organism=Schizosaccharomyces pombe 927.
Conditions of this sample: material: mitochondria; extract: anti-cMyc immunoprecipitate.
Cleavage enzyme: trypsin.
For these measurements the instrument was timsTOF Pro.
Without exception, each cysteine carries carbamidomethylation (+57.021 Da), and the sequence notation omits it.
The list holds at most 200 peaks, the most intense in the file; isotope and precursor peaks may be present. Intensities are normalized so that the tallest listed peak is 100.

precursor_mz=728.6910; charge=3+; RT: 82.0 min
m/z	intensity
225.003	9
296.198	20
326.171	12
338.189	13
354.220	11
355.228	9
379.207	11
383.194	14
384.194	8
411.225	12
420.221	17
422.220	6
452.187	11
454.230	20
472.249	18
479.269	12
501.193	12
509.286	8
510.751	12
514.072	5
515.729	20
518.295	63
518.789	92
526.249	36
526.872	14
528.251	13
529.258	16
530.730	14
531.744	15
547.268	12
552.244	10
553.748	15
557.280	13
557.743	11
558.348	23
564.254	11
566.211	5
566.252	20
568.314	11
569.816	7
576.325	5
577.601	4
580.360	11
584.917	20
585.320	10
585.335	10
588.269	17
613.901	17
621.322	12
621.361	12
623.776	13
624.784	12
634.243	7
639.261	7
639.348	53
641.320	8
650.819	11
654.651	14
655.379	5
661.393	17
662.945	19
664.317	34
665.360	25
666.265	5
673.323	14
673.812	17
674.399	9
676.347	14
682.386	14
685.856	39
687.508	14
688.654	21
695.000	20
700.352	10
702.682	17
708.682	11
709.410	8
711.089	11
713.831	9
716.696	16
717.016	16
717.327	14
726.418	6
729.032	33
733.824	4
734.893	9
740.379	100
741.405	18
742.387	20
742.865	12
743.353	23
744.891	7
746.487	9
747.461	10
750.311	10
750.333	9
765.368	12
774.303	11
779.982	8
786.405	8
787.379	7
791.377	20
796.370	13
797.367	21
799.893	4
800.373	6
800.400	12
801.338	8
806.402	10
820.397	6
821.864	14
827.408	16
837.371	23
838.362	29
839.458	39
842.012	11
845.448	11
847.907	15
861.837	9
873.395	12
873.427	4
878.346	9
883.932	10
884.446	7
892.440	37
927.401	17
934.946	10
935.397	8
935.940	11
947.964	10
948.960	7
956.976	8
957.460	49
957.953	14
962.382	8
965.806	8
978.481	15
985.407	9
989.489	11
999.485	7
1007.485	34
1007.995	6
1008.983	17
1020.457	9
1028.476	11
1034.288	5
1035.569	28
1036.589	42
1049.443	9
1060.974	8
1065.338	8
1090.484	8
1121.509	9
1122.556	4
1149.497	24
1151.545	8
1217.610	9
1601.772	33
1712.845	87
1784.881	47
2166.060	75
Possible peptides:
  GLTEALDDPNTPVVTIYSEK and a sodium ion in place of a proton (+21.982 Da), position not fixed by the fragments - low, 40%
Peaks accounted for:
PVV internal	296.198
b4-H2O	383.194
y7-H2O 2+	411.225
y7 2+	420.221
b5-H2O	454.230
b5	472.249
y9-H2O 2+	509.286
y9 2+	518.295
y4	526.249
b6	585.320
y5-H2O	621.322
y12-H2O 2+	665.360
b7	700.352
y6	740.379
y13 2+	742.865
y14-H2O 2+	791.377
y14 2+	800.373
b8	837.371
y7	839.458
y15-H2O 2+	847.907
y16-NH3 2+	883.932
y16 2+	892.440
y17-H2O 2+	947.964
y17 2+	956.976
y18 2+	1007.485
y18 2+ iso1	1007.995
y9	1035.569
a11	1121.509
b11	1149.497
y15	1712.845